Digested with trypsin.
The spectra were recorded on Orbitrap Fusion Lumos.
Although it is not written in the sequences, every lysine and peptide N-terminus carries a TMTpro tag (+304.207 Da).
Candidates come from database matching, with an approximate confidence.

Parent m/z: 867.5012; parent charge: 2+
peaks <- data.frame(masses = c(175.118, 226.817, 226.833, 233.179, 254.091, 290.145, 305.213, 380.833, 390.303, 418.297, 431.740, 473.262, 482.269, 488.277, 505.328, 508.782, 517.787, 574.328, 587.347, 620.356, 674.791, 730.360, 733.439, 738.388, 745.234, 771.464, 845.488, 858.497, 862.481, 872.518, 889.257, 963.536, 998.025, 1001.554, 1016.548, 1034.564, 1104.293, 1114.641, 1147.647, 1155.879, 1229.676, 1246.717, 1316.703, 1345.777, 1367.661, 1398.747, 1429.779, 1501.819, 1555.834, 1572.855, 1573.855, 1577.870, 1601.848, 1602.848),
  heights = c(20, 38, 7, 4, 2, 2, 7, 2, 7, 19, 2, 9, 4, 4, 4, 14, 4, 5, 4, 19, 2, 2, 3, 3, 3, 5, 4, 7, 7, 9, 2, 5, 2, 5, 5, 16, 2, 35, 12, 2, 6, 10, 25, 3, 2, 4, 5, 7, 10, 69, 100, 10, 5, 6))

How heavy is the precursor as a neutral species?
Applying (m/z − 1.00728) × 2 yields 1732.988 Da.

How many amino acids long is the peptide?
13 residues.

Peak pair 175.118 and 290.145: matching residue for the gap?
The peaks are 115.027 apart, matching aspartate (D) with residue mass 115.027.

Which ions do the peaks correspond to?
175.12 y1 | 290.15 y2 | 305.21 whole tag | 390.30 a1 | 418.30 b1 | 488.28 y4 | 505.33 b2 | 587.35 y5 | 620.36 b3 | 733.44 b4 | 771.46 y7 | 858.50 precursor-H2O^2+ | 862.48 b5 | 872.52 y8 | 963.54 b6 | 1001.55 y9 | 1016.55 b7-H2O | 1034.56 b7 | 1114.64 y10 | 1147.65 b8 | 1229.68 y11 | 1246.72 b9 | 1316.70 y12 | 1345.78 b10

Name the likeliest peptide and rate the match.
LSDLETAIVVVDR
Conf.: near certain
Runners-up: none in contention